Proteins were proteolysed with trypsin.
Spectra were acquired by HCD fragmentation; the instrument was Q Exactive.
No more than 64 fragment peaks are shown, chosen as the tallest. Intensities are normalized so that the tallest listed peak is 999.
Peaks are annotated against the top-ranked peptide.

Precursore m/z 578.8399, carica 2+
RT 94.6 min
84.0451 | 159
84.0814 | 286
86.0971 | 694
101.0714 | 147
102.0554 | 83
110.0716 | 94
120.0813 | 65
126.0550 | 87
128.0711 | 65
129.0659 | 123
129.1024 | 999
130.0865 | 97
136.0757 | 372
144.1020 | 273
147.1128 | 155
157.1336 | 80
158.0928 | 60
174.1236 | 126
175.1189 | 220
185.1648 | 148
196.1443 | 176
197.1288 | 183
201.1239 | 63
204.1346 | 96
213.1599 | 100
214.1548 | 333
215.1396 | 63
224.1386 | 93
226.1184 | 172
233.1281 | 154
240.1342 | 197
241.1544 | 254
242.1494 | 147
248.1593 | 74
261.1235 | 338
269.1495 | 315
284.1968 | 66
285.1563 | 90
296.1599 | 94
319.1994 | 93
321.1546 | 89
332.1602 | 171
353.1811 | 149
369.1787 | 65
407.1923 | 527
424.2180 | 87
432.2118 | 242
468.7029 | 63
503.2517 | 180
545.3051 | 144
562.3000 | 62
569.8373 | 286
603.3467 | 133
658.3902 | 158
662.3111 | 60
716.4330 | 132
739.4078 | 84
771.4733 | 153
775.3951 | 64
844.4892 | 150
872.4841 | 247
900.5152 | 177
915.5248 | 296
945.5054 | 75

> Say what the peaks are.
[(147.1128, "y(1) +K"), (248.1593, "y(2) +T"), (319.1994, "y(3) +A"), (603.3467, "y(6) +NGL"), (716.4330, "y(7) +I"), (844.4892, "y(9) +GA"), (915.5248, "y(10) +A"), (242.1494, "b(2) +QI"), (129.1024, "y(1)-H2O"), (130.0865, "y(1)-NH3"), (224.1386, "b(2)-H2O"), (296.1599, "b(3)-NH3"), (353.1811, "b(4)-NH3"), (424.2180, "b(5)-NH3"), (101.0714, "a(1)"), (214.1548, "a(2)"), (569.8373, "precursor-H2O++"), (285.1563, "internal ING"), (84.0451, "Imm-Q-NH3"), (84.0814, "Imm-K-NH3"), (86.0971, "Imm-L/I")]

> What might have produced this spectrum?
- QIAGAINGLATK: secure